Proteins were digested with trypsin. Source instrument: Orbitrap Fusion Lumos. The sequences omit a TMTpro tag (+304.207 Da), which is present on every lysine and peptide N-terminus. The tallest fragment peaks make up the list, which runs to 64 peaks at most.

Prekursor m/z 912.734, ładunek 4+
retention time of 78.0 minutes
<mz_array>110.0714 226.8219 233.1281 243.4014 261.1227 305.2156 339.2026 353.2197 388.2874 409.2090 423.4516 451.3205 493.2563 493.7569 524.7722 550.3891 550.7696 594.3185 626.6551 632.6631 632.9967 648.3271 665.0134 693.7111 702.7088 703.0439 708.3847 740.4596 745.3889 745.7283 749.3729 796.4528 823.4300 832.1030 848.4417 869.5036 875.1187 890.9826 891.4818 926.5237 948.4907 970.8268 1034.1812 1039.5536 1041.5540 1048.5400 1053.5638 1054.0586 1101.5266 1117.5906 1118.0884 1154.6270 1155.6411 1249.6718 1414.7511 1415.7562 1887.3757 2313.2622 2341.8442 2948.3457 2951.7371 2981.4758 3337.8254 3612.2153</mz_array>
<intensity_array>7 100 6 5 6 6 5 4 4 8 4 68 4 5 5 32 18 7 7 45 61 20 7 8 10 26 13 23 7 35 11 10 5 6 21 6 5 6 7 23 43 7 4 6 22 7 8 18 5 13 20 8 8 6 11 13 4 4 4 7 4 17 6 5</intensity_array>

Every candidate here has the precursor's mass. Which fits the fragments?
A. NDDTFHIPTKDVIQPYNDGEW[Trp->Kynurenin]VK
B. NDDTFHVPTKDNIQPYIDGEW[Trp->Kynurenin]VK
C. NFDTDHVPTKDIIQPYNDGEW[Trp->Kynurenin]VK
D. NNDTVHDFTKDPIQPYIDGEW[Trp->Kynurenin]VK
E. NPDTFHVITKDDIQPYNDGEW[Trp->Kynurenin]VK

D, that is, NNDTVHDFTKDPIQPYIDGEW[Trp->Kynurenin]VK.

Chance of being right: 0.90
Fragment ions:
110.0714  Imm-H
233.1281  int. PY-CO
261.1227  int. PY
305.2156  intact tag
339.2026  int. PIQ
451.3205  y1
493.2563  b6^2+
493.7569  b6^2+ isotope
550.3891  y2
550.7696  b7^2+
594.3185  b10^3+
632.6631  b11^3+
632.9967  b11^3+ isotope
648.3271  b3
665.0134  b12^3+
702.7088  b13^3+
740.4596  y3
745.3889  b14^3+
749.3729  b4
796.4528  int. DFTK
832.1030  b16^3+
848.4417  b5
869.5036  y4
890.9826  b10^2+
891.4818  b10^2+ isotope
926.5237  y5
948.4907  b11^2+
1041.5540  y6
1053.5638  b13^2+
1054.0586  b13^2+ isotope
1117.5906  b14^2+
1118.0884  b14^2+ isotope
1154.6270  y7
1414.7511  y9
1415.7562  y9 isotope